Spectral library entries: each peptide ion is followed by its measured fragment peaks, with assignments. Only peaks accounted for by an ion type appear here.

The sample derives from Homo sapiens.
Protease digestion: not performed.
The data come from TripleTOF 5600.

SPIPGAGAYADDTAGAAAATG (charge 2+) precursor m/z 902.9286
(1000.4910 | 999) <b11>|(1115.5120 | 883) <b12>|(1344.6290 | 680) <b15>|(1198.5370 | 653) <b13-18>|(1486.7030 | 619) <b17>|
(230.1140 | 594) <y3-18>|(885.4520 | 519) <b10>|(298.1770 | 482) <b3>|(1415.6890 | 433) <b16>|(893.9120 | 372) <prec-18(2+)>|
(1287.5930 | 335) <b14>|(523.2950 | 328) <b6>|(1729.8260 | 282) <b20>|(185.0950 | 253) <b2>|(500.2410 | 248) <y7-18>
Reliability: fairly confident, 90%
Other contenders: PSIPGAGAYADDTAGAAAATG, doubtful, 10%